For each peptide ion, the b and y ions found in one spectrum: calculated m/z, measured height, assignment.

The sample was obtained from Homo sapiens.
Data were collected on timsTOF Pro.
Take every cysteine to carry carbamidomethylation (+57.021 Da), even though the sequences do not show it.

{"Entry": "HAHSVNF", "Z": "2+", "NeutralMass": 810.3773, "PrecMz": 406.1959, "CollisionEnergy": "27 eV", "msms": [[280.129,0.594,"y2+"],[346.162,0.554,"b3+"],[433.194,1.000,"b4+"],[532.263,0.434,"b5+"],[603.289,0.628,"y5+"],[646.306,0.383,"b6+"]]}

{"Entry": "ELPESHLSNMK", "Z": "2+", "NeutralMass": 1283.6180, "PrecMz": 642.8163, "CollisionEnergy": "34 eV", "msms": [[392.196,1.000,"y3+"],[479.228,0.609,"y4+"],[556.261,0.985,"b5+"],[729.371,0.346,"y6+"],[816.403,0.504,"y7+"],[945.446,0.819,"y8+"],[1042.499,0.617,"y9+"]]}

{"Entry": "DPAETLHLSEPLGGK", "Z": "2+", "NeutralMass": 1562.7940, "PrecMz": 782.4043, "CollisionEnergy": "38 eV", "msms": [[261.156,0.616,"y3+"],[413.167,0.671,"b4+"],[471.293,0.720,"y5+"],[514.214,0.567,"b5+"],[600.335,0.415,"y6+"],[627.298,0.982,"b6+"],[687.367,1.000,"y7+"],[764.357,0.305,"b7+"],[800.451,0.884,"y8+"],[877.441,0.585,"b8+"],[937.510,0.634,"y9+"],[964.473,0.415,"b9+"],[1050.594,0.396,"y10+"],[1093.516,0.348,"b10+"],[1151.642,0.555,"y11+"],[1303.653,0.384,"b12+"],[1417.696,0.323,"b14+"]]}

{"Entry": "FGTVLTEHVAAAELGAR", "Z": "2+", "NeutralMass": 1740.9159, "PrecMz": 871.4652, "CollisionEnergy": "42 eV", "msms": [[246.156,0.319,"y2+"],[303.178,0.395,"y3+"],[306.145,0.412,"b3+"],[405.213,0.219,"b4+"],[416.262,0.365,"y4+"],[518.297,0.248,"b5+"],[545.304,0.361,"y5+"],[616.341,0.260,"y6+"],[619.345,0.386,"b6+"],[687.378,0.193,"y7+"],[748.388,0.588,"b7+"],[758.416,0.832,"y8+"],[857.484,0.731,"y9+"],[885.446,0.391,"b8+"],[984.515,0.496,"b9+"],[994.543,1.000,"y10+"],[1055.552,0.042,"b10+"],[1123.585,0.248,"y11+"],[1126.589,0.126,"b11+"],[1197.626,0.092,"b12+"],[1224.633,0.256,"y12+"],[1326.669,0.319,"b13+"],[1337.717,0.244,"y13+"]]}

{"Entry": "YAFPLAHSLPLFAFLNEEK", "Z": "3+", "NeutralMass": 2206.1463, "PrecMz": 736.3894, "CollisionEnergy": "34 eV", "msms": [[235.108,0.831,"b2+"],[382.176,0.469,"b3+"],[519.241,0.315,"y4+"],[604.322,0.138,"y10++"],[605.835,0.554,"b11++"],[632.325,0.631,"y5+"],[714.887,0.854,"b13++"],[779.393,0.738,"y6+"],[800.409,0.508,"b7+"],[850.430,0.346,"y7+"],[864.970,0.723,"y15++"],[887.441,0.285,"b8+"],[913.496,0.662,"y16++"],[987.030,1.000,"y17++"],[997.499,0.369,"y8+"],[1000.525,0.385,"b9+"],[1110.583,0.669,"y9+"],[1207.636,0.377,"y10+"],[1428.767,0.584,"b13+"]]}

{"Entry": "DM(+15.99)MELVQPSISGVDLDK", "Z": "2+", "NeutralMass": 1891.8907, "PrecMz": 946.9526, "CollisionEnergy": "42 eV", "msms": [[490.251,0.884,"y4+"],[523.153,1.000,"b4+"],[636.237,0.469,"b5+"],[733.373,0.844,"y7+"],[735.305,0.667,"b6+"],[863.364,0.395,"b7+"],[1030.542,0.667,"y10+"],[1158.600,0.558,"y11+"],[1499.795,0.143,"y14+"]]}

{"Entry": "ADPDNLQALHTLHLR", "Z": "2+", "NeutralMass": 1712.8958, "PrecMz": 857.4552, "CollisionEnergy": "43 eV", "msms": [[288.203,0.176,"y2+"],[425.262,0.449,"y3+"],[513.194,0.317,"b5+"],[538.346,0.231,"y4+"],[626.278,0.138,"b6+"],[639.394,0.222,"y5+"],[754.337,0.300,"b7+"],[776.453,1.000,"y6+"],[825.374,0.153,"b8+"],[889.537,0.533,"y7+"],[938.458,0.167,"b9+"],[960.574,0.395,"y8+"],[1075.517,0.193,"b10+"],[1088.632,0.337,"y9+"],[1176.564,0.164,"b11+"],[1201.716,0.190,"y10+"],[1315.759,0.331,"y11+"],[1426.707,0.187,"b13+"]]}

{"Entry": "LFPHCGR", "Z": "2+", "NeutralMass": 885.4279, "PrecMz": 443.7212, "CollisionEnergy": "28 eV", "msms": [[232.140,0.289,"y2+"],[392.171,0.468,"y3+"],[529.230,0.259,"y4+"],[626.283,1.000,"y5+"],[773.351,0.151,"y6+"]]}